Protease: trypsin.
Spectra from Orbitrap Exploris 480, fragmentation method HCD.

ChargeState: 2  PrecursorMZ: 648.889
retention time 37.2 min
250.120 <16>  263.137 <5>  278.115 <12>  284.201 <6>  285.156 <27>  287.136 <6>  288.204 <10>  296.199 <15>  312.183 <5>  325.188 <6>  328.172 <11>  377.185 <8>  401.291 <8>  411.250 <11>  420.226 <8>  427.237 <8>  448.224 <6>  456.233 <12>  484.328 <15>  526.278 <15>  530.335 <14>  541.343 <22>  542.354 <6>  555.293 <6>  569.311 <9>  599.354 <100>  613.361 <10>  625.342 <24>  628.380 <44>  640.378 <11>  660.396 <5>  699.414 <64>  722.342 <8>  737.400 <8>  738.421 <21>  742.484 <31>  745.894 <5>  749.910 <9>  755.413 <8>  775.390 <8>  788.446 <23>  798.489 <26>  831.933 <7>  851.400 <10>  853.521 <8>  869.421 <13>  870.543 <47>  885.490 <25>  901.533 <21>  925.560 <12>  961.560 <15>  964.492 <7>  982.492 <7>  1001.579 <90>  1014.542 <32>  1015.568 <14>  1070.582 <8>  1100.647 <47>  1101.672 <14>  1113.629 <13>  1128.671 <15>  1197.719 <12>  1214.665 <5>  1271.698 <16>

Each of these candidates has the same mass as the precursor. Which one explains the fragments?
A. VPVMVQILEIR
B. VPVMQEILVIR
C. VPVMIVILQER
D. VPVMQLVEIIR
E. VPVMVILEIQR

D
Matched b and y ions per candidate: 9 for A, 10 for B, 7 for C, 12 for D and 7 for E.

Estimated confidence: highly likely, 90%
Not ruled out: VPVMQLVELIR (less likely, 5%)
Ions assigned, assuming the first: 599.354 y10++; 1001.579 y8; 1100.647 y9; 870.543 y7; 742.484 y6; 296.199 b3; 530.335 y4; 1197.719 y10; 328.172 int PVM; 640.378 parent-NH3++; 288.204 y2; 569.311 int PVMQL; 427.237 b4; 401.291 y3; 853.521 y7-NH3; 555.293 b5